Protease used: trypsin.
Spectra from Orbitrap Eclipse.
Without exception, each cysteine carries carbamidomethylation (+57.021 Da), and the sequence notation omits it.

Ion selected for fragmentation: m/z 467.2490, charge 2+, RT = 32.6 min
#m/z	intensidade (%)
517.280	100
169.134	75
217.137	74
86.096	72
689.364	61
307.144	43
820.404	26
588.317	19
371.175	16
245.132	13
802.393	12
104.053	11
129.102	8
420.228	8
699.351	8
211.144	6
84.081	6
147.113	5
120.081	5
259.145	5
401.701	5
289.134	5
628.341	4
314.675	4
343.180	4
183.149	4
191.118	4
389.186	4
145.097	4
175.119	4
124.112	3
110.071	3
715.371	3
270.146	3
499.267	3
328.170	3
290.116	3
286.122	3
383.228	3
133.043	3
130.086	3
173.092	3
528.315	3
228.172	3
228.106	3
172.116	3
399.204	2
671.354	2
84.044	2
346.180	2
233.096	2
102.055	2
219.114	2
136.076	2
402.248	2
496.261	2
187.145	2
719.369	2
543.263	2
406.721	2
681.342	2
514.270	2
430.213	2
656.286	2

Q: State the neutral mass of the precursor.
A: The m/z less the proton mass (1.00728), all multiplied by 2, is 932.483 Da.

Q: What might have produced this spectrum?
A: IMTAPLCK 99%

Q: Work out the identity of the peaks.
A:
  517.280 y4
  217.137 a2
  86.096 L/I immonium
  689.364 y6
  307.144 y2
  820.404 y7
  588.317 y5
  371.175 int PLC
  245.132 b2
  802.393 y7-H2O
  104.053 M immonium
  129.102 y1-H2O
  420.228 y3
  211.144 int PL
  84.081 K-NH3 immonium
  147.113 y1
  259.145 y4²⁺
  401.701 y7-H2O²⁺
  289.134 y2-H2O
  183.149 int PL-CO
  145.097 int TA-CO
  270.146 int TAP
  499.267 y4-H2O
  328.170 b3-H2O
  290.116 y2-NH3
  383.228 int TAPL
  133.043 C(cam) immonium
  130.086 y1-NH3
  173.092 int TA
  399.204 b4-H2O
  671.354 y6-H2O
  346.180 b3
  233.096 int MT
  496.261 b5-H2O
  514.270 b5

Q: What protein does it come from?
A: Ribosomal protein RPL26 (RPL26, A0A125YI80), residues 29 to 36.

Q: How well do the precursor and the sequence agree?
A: The error is +1.2 ppm relative to the theoretical m/z of 467.2484.